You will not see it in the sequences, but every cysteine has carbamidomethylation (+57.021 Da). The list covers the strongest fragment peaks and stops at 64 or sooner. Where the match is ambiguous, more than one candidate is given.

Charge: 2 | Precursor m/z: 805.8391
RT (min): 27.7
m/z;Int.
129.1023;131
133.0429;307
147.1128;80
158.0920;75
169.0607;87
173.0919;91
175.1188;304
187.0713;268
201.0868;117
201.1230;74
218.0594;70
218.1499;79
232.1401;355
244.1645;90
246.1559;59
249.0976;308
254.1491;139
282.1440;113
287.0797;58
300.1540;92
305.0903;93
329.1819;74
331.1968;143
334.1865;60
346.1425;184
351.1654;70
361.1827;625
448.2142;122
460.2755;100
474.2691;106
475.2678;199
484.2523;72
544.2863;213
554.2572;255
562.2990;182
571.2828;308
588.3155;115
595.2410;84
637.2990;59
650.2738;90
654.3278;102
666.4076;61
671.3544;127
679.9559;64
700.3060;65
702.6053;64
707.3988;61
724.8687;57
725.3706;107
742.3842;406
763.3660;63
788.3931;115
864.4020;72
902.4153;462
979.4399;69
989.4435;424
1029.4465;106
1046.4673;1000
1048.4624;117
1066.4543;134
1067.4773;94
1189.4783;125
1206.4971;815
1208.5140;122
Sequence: AEESQSDTLSDASDR
Reliability: 90%
Could also be: none close
Protein: 4'-phosphopantetheine phosphatase (G4VQ30)
Organism: Schistosoma mansoni
Identified fragments:
158.09  y1-NH3+
173.09  a2+
175.12  y1+
201.09  b2+
448.21  y4+
650.27  y6+
763.37  y7+
864.40  y8+
979.44  y9+
1048.46  b10+
1066.45  y10+

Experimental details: The sample is from Schistosoma mansoni. Sample conditions: material: male head; time: adult, 45 days after mouse infection; sex: male. The digest was prepared with trypsin.